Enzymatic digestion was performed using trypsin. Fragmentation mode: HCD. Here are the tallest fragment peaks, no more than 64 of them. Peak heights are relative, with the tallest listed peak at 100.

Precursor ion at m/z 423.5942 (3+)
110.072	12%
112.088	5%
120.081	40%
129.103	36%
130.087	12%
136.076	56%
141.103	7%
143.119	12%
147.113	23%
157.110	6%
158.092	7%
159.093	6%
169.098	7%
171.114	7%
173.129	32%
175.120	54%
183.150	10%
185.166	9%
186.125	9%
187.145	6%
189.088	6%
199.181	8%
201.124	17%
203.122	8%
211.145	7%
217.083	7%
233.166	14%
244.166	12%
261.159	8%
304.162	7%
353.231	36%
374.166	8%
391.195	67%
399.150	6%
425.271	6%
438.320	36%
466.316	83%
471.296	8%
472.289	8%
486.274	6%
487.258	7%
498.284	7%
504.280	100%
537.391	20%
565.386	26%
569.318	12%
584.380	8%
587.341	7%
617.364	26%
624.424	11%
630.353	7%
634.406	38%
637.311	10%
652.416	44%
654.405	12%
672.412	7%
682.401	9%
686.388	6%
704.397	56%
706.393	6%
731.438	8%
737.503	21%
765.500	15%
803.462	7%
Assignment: RPVIVSILSER (0.99)
Chemical formula: C56H101N17O16
Monoisotopic mass: 1267.7612 Da
Error: -0.4 ppm
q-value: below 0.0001
Precursor neutral mass: 1267.761 Da
Order taken from the database: R1-V3
Labelled peaks: 112.088 (Imm-R-NH3), 157.110 (y1-H2O), 158.092 (y1-NH3), 173.129 (int. SI-CO), 175.120 (y1), 189.088 (int. SE-CO), 201.124 (int. SI), 217.083 (int. SE), 304.162 (y2), 353.231 (b3), 374.166 (y3-NH3), 391.195 (y3), 438.320 (a4), 466.316 (b4), 486.274 (y4-H2O), 504.280 (y4), 537.391 (a5), 565.386 (b5), 617.364 (y5), 624.424 (a6), 634.406 (b6-H2O), 652.416 (b6), 686.388 (y6-H2O), 704.397 (y6), 737.503 (a7), 765.500 (b7), 803.462 (y7)